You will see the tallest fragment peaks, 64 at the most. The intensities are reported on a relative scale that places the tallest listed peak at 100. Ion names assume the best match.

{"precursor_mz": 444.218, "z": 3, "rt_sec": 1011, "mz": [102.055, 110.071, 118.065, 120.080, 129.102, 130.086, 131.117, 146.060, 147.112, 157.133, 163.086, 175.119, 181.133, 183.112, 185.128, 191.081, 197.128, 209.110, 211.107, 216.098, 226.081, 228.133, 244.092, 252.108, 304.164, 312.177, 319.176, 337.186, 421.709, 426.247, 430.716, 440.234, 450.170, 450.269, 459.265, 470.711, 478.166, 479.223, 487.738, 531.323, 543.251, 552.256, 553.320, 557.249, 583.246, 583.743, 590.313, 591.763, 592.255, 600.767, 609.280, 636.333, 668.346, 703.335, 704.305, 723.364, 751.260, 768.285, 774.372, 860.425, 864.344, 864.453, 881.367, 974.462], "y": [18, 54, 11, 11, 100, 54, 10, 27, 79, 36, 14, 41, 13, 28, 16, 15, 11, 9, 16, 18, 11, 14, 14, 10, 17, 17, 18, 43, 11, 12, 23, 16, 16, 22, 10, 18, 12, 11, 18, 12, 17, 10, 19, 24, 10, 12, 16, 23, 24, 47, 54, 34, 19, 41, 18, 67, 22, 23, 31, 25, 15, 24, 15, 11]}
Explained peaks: 147.11 (y1+) | 337.19 (y2+) | 450.27 (y3+) | 636.33 (y5+) | 723.36 (y6+) | 860.43 (y7+) | 430.72 (y7++) | 974.46 (y8+) | 487.74 (y8++) | 552.26 (y9++) | 609.28 (y10++) | 228.13 (b2+) | 881.37 (b8+) | 129.10 (y1-H2O+) | 130.09 (y1-NH3+) | 319.18 (y2-H2O+) | 421.71 (y7-H2O++) | 479.22 (y8-NH3++) | 543.25 (y9-H2O++) | 600.77 (y10-NH3++) | 211.11 (b2-NH3+) | 864.34 (b8-NH3+) | 216.10 (int. NE-CO) | 226.08 (int. NE-H2O) | 244.09 (int. NE) | 252.11 (int. NH) | 304.16 (int. LW(kyn)) | 102.06 (Imm-E) | 110.07 (Imm-H)
Sequences that fit:
1. LNENHSGELW(kyn)K	0.90
Share of listed intensity explained: 56%; Taxon: Homo sapiens; Neutral mass: 1329.632 Da; Stretches of unproven order: G7-E8

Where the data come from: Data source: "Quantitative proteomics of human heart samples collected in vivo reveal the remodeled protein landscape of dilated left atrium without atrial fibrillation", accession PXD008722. The sample was obtained from Homo sapiens. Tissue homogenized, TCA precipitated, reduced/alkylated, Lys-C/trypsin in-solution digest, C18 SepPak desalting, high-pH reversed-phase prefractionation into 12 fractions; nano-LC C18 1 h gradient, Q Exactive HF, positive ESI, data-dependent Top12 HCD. Conditions of this sample: material: right atrium biopsy; clinical group: mitral valve regurgitation; fraction: 1. Protein digestion was performed with trypsin. Spectra were acquired by HCD fragmentation.